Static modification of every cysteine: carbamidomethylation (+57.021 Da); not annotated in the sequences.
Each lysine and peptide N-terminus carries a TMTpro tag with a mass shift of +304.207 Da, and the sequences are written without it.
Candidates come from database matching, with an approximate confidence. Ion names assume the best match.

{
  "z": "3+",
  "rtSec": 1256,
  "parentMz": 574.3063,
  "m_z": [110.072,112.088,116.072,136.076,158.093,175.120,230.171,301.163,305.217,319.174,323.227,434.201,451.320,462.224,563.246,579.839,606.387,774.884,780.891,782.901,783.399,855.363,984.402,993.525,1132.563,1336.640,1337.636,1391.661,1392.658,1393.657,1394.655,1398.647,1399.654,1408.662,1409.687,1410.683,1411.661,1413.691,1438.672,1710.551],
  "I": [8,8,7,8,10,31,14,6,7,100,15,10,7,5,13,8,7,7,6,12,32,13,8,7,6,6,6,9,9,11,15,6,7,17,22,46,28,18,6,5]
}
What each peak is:
- 175.120: y1
- 319.174: y3
- 434.201: y4
- 563.246: y5
- 984.402: y8
- 579.839: b4(2+)
- 158.093: y1-NH3
- 301.163: y3-H2O
- 112.088: immonium R-NH3
- 136.076: immonium Y
- 305.217: cleaved tag
Peptide: KEYEEDGSR
ID confidence: secure
Other candidates: none found
Chemical formula: C61[13C]14H119N15[15N]4O26
Calculated monoisotopic mass: 1719.8925 Da
Mass error: +2.7 ppm
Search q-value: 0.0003
Organism: Mus musculus
Residues whose order the peaks leave open: E2-E4, G7-S8

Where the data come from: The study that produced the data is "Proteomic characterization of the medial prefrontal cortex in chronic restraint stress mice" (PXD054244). The sample originates from Mus musculus. The sample: material: medial prefrontal cortex. Proteolysis: trypsin. Instrument used: Orbitrap Fusion Lumos.